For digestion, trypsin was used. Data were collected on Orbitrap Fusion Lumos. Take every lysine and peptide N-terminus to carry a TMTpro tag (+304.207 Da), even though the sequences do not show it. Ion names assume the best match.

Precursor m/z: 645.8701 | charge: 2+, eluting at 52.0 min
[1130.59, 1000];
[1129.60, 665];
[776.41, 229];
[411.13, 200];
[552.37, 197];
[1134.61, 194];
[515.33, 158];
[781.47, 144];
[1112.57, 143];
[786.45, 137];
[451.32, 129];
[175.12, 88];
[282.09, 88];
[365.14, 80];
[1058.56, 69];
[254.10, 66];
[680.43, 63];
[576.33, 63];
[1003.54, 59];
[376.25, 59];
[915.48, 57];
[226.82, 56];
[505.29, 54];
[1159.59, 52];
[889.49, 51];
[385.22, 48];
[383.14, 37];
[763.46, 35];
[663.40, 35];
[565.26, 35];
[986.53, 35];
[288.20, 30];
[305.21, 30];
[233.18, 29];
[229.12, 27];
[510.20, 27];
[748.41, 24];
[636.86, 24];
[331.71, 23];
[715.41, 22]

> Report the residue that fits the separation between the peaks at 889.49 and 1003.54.
The spacing comes out at 114.05. That corresponds to asparagine (N), residue mass 114.04.

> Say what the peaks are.
175.12	y1
288.20	y2
305.21	whole tag
376.25	b1
385.22	y3-NH3
505.29	b2
515.33	y4
576.33	b3
636.86	parent-H2O++
715.41	y6
748.41	a5
776.41	b5
786.45	y7
889.49	b6
915.48	y8
1003.54	b7

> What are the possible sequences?
AEAAEINLR (0.99)

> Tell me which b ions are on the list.
b1, b2, b3, b5, b6 and b7.

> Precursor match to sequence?
Calculated m/z 645.8705 implies an error of -0.6 ppm.